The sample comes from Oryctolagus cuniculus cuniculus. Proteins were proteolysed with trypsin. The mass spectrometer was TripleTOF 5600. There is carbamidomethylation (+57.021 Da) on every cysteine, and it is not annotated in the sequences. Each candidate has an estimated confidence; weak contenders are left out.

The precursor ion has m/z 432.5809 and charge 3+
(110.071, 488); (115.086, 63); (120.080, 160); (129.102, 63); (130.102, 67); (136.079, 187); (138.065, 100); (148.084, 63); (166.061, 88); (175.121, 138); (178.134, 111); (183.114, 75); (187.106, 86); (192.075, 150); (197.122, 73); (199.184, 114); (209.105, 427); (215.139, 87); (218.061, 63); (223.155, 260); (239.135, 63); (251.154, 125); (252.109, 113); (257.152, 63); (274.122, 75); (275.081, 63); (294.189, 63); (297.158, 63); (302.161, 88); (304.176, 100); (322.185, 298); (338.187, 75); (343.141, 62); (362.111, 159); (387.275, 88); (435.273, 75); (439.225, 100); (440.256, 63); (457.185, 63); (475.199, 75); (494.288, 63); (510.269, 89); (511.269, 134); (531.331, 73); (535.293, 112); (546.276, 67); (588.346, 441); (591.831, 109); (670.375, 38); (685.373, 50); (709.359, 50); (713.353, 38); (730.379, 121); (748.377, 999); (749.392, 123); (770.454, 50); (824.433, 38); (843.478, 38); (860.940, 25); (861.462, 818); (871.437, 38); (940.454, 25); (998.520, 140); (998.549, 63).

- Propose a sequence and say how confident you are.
  LLAHICGGSLVR [0.99]

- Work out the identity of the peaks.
  imm H: 110.071
y1: 175.121
a2: 199.184
AH internal: 209.105
CG internal: 218.061
HI-CO internal: 223.155
HI internal: 251.154
IC internal: 274.122
CGG internal: 275.081
CGGS internal: 362.111
y3: 387.275
b4: 435.273
y5: 531.331
y6: 588.346
y11++: 591.831
y7-H2O: 730.379
y7: 748.377
y8: 861.462
y9: 998.520

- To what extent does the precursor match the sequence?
  The computed m/z is 432.5799; the error is therefore +2.2 ppm.

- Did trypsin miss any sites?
  None were missed.

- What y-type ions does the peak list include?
  y1, y3, y5, y6, y7, y8, y9 and y11.